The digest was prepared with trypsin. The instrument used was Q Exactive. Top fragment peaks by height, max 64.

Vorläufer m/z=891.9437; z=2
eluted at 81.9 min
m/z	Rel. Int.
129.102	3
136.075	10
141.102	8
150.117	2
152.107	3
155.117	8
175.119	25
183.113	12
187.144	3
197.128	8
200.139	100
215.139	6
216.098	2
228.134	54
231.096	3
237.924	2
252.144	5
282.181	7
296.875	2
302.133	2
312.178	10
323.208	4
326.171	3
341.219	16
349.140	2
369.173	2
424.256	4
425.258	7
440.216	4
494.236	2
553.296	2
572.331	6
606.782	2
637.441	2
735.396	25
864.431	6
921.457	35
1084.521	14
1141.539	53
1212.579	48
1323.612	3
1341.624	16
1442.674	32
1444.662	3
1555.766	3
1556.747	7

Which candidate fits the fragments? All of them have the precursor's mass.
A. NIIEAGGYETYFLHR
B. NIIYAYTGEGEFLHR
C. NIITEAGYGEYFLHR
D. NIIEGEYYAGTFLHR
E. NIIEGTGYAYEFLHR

Answer: C (NIITEAGYGEYFLHR). The counts of b and y ions that match are 9 for A, 8 for B, 15 for C, 8 for D and 9 for E.

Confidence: 99%
Labelled peaks: 136.075 immonium Y; 175.119 y1; 187.144 int(IT-CO); 197.128 int(IT-H2O); 200.139 a2; 215.139 int(IT); 228.134 b2; 231.096 int(TE); 302.133 int(TEA); 312.178 y2; 323.208 b3-H2O; 341.219 b3; 424.256 b4-H2O; 425.258 y3; 553.296 b5-H2O; 572.331 y4; 735.396 y5; 864.431 y6; 921.457 y7; 1084.521 y8; 1141.539 y9; 1212.579 y10; 1323.612 y11-H2O; 1341.624 y11; 1442.674 y12; 1555.766 y13